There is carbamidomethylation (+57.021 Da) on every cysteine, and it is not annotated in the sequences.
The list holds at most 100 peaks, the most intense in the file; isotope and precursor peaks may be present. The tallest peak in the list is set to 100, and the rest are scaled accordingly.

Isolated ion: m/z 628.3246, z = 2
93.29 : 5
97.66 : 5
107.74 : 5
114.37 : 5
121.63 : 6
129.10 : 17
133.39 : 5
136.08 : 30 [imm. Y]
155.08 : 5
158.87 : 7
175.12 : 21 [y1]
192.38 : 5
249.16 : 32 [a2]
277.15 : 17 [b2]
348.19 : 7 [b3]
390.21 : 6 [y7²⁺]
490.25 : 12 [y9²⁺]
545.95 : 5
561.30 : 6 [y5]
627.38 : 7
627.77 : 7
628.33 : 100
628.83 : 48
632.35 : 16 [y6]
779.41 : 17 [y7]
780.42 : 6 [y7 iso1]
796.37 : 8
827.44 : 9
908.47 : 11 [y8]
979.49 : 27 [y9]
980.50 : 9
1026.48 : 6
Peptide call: YLAEFASGNKR (almost certain, 99%)
Molecular formula: C56H86N16O17
Monoisotopic mass: 1254.6357 Da
Mass error: -0.8 ppm
Share of listed intensity explained: 44%
Bond coverage: 6 of 10
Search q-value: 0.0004
Protein match: 14-3-3 domain-containing protein (ASPBRDRAFT_197436, A0A1L9UGE7)
Precursor neutral mass: 1254.635 Da
Order not fixed by the main ion series: Y1-L2, S7-K10

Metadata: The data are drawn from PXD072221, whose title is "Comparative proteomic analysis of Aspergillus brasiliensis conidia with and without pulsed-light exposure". In terms of species, the sample is from Aspergillus brasiliensis CBS 101740. The sample: strain: CBS 101740; material: conidia; treatment: pulsed light; dose: 1.24 J/cm2. Protease: trypsin. Instrument for these spectra: Q Exactive HF.